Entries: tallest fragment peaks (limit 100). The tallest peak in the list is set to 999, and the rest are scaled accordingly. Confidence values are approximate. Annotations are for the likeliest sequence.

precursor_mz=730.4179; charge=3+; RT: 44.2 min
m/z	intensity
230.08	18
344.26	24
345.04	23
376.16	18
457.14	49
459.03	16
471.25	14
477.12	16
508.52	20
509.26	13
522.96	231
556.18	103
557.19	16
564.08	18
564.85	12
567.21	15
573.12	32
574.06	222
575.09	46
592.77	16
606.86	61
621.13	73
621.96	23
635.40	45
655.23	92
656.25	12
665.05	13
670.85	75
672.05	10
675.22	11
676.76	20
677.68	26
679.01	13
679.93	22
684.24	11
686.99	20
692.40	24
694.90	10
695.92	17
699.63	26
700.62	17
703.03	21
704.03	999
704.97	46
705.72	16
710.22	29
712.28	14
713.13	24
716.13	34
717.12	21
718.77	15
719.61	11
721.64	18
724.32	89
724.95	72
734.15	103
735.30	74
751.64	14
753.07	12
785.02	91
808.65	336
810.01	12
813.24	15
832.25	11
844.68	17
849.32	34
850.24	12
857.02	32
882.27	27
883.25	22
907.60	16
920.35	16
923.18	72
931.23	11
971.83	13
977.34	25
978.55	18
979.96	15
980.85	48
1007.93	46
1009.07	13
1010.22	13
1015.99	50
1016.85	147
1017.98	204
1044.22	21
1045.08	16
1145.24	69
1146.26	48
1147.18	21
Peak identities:
ion	m/z
y4+	621.13
y5+	734.15
y6+	849.32
y8+	977.34
y10++	573.12
y12++	808.65
b3+	574.06
b5++	522.96
b7++	606.86
b8++	635.40
b9++	670.85
b11++	785.02
y5-H2O+	716.13
b3-H2O+	556.18
precursor-H2O+++	724.32
b3-H2O+ 13C	557.19
b3+ 13C	575.09
y4+ 13C	621.96
y6+ 13C	850.24
Ranked matches:
1. [TMT6plex]-DNDLK[TMT6plex]PAGADLGSTK[TMT6plex]: near certain
Chemical formula: C86[13C]12H164N21[15N]3O31
Theoretical neutral mass: 2188.2308 Da
Mass error: +0.5 ppm
Intensity explained: 36%
Bonds covered: 7 of 14
Protein: Protein C3orf33 homolog (Q8BN57)
Location: 240-254
Stretches of unproven order: D1-D3, L4-K5, P6-A7, G12-K15

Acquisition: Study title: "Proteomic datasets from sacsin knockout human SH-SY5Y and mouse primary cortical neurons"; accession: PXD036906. Species: Mus musculus. Protease: trypsin. Fragmentation method: CID. Fragments were measured at unit resolution, so match them within 0.5 m/z.